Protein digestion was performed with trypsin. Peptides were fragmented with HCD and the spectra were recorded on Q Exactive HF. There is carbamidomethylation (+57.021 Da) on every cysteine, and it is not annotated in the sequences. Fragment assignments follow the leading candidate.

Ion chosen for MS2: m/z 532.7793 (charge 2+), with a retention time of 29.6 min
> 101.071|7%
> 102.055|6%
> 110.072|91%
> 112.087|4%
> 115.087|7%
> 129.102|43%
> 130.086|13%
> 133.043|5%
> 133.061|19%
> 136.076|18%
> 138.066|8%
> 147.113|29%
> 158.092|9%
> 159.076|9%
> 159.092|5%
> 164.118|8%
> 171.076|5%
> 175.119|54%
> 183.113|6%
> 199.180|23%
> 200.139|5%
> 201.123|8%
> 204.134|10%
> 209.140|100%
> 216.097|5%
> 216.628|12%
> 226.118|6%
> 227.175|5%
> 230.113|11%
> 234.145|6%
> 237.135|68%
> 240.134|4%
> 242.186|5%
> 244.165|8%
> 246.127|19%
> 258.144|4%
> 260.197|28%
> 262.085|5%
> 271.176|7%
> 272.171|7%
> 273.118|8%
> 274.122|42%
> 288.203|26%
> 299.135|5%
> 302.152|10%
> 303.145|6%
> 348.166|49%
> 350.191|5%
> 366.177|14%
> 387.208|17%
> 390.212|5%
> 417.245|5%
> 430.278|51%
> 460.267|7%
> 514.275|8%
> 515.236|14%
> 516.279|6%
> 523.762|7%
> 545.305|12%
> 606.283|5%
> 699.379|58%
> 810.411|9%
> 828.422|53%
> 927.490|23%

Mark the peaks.
* 175.119 = y1
* 288.203 = y2
* 430.278 = y4
* 545.305 = y5
* 699.379 = y7
* 350.191 = y7^2
* 828.422 = y8
* 927.490 = y9
* 237.135 = b2
* 366.177 = b3
* 158.092 = y1-NH3
* 271.176 = y2-NH3
* 810.411 = y8-H2O
* 348.166 = b3-H2O
* 209.140 = a2
* 102.055 = imm E
* 110.072 = imm H
* 112.087 = imm R-NH3

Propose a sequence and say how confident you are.
* HVEPGN(+0.98)AAIR (very strong, 99%)

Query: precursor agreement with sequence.
Error in ppm: +2.8 (calculated m/z 532.7778).

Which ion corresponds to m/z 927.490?
The ion y9 gives the peak at m/z 927.490; it corresponds to the last 9 residues (VEPGNAAIR), charge 1+.